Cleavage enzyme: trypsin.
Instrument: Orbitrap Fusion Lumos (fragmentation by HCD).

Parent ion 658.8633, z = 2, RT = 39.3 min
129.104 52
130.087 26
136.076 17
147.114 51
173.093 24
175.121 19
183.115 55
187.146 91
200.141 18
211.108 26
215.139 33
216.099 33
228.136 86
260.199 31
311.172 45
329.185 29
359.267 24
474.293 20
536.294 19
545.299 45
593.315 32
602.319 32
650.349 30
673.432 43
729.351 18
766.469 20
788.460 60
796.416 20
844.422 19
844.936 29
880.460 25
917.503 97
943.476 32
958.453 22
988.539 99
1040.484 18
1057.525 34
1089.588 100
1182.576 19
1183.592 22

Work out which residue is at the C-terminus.
K, lysine.

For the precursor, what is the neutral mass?
Applying (m/z − 1.00728) × 2 yields 1315.712 Da.

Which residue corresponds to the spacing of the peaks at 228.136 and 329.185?
Taking the difference yields 101.049, in agreement with threonine (T), residue mass 101.048.

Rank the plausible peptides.
LNTAEDAKDVIK
P(correct): 99%

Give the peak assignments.
129.104 [y1-H2O+]; 130.087 [y1-NH3+]; 147.114 [y1+]; 173.093 [internal-TA]; 200.141 [a2+]; 211.108 [b2-NH3+]; 216.099 [internal-NT]; 228.136 [b2+]; 260.199 [y2+]; 311.172 [b3-H2O+]; 329.185 [b3+]; 359.267 [y3+]; 474.293 [y4+]; 536.294 [y10-H2O++]; 545.299 [y10++]; 593.315 [y11-H2O++]; 602.319 [y11++]; 650.349 [prec-NH3++]; 673.432 [y6+]; 788.460 [y7+]; 917.503 [y8+]; 958.453 [b9+]; 988.539 [y9+]; 1057.525 [b10+]; 1089.588 [y10+]